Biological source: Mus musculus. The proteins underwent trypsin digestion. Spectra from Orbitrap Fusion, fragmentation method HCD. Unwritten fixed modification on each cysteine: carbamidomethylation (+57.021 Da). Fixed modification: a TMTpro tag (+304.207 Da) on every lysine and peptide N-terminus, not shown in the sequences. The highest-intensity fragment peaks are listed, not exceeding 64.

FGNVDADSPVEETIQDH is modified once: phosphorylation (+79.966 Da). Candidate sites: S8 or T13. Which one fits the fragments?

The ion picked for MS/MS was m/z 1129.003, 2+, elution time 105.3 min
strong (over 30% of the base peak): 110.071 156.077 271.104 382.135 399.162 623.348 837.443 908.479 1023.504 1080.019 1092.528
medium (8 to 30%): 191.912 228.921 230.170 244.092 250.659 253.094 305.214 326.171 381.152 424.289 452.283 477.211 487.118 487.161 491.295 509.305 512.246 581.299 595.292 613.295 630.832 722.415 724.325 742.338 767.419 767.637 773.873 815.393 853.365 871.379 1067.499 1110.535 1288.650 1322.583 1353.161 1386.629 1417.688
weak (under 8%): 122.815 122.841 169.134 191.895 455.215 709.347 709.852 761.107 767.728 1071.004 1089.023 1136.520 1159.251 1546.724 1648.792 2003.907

Assigned site S8: FGNVDADS[Phospho]PVEETIQDH. y5 at 613.295, y7 at 871.379 and y9 at 1067.499 will fit S8 but will not fit T13.

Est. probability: 99%
What each peak is: 110.07 (imm. H), 156.08 (y1), 244.09 (int QD), 253.09 (y2-H2O), 271.10 (y2), 305.21 (whole tag), 326.17 (int PVE), 381.15 (y3-H2O), 382.14 (y3-NH3), 399.16 (y3), 424.29 (a1), 452.28 (b1), 455.22 (int PVEE), 477.21 (y8-NH3++), 491.30 (b2-H2O), 509.31 (b2), 512.25 (y4), 613.30 (y5), 623.35 (b3), 722.42 (b4), 724.33 (y6-H2O), 742.34 (y6), 837.44 (b5), 853.37 (y7-H2O), 871.38 (y7), 908.48 (b6), 1023.50 (b7), 1067.50 (y9), 1080.02 (precursor-H3PO4++), 1092.53 (b8-H3PO4), 1136.52 (y10-H3PO4), 1288.65 (b10-H3PO4), 1322.58 (y12-H3PO4), 1386.63 (b10), 1417.69 (b11-H3PO4), 1546.72 (b12-H3PO4)